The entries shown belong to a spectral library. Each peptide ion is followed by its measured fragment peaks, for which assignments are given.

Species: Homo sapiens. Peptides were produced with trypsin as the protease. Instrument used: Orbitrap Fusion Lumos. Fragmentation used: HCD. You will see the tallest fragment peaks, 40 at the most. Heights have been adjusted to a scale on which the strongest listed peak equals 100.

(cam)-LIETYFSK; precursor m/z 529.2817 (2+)
120.080 4 imm(F)
129.101 6 y1-18
136.075 5 imm(Y)
143.117 74 a1
147.112 4 y1
155.117 2
173.127 2
175.118 2
183.184 4
199.179 5
200.138 2
201.122 2
211.179 14
227.174 5
234.143 8 y2
239.174 5
256.200 69 a2
284.195 10 b2
301.185 3
376.148 3 internal ETY-18
381.211 9 y3
394.159 3 internal ETY
413.237 3 b3
416.259 2
506.768 2
516.279 3
531.286 3
544.274 6 y4
605.286 5
641.357 3
645.321 19 y5
694.349 2
718.367 3
756.352 15 y6-18
774.362 100 y6
788.422 4
791.476 3
831.452 7
887.445 39 y7
899.444 3
Posterior probability: 0.85